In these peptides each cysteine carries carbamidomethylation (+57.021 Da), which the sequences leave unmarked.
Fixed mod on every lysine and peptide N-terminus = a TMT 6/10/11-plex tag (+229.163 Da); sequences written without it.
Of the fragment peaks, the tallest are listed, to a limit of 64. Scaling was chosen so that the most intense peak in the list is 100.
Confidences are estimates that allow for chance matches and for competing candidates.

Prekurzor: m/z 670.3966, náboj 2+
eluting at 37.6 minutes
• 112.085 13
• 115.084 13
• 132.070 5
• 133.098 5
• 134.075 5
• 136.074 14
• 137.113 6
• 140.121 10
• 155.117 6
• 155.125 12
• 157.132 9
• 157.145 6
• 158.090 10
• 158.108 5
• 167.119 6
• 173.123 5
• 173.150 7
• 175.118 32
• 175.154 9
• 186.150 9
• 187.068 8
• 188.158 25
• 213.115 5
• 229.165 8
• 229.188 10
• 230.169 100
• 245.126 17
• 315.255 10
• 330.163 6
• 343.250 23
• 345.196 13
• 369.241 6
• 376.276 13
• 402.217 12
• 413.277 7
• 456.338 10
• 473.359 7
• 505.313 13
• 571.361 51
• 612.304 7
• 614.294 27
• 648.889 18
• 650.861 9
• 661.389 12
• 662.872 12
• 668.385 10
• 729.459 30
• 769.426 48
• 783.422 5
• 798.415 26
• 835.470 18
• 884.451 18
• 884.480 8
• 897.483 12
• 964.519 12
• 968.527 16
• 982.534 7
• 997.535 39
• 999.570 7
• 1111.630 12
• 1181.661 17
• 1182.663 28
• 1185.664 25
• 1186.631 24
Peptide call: LLDTYEK
ID confidence: 0.99
PTMs: only the fixed ones
Formula: C56[13C]8H104N10[15N]2O18
Matched intensity: 41%
Source protein: 60S acidic ribosomal protein P0 (HaLaN_21243, A0A699ZYZ7)
Neutral mass: 1338.779 Da
Order not shown by the fragments: none
Ions assigned: 376.276 is y_1, 505.313 is y_2, 668.385 is y_3, 769.426 is y_4, 884.451 is y_5, 997.535 is y_6, 343.250 is b_1, 456.338 is b_2, 571.361 is b_3, 835.470 is b_5, 964.519 is b_6, 315.255 is a_1, 661.389 is precursor-H2O^2, 330.163 is int(LDT), 136.074 is imm Y, 230.169 is intact tag

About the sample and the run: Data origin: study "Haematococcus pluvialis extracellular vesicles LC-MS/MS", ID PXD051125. The study profiles the proteins of extracellular vesicles isolated from the culture medium of the microalga Haematococcus pluvialis at three growth stages (green vegetative motile, green nonmotile, red nonmotile cyst), grown under high light and sodium acetate stress. Two biological replicates per stage were TMT-labelled, pooled, and fractionated by HPLC before LC-MS/MS. The sample: organism: Haematococcus pluvialis; material: extracellular vesicles from culture medium; treatment: high light (350 µmol/m2/s) and sodium acetate (45 mM) stress; extract: exosome protein extraction kit, tryptic peptides; method: TMT labelling, HPLC fractionation, LC-MS/MS. Proteins were proteolysed with trypsin.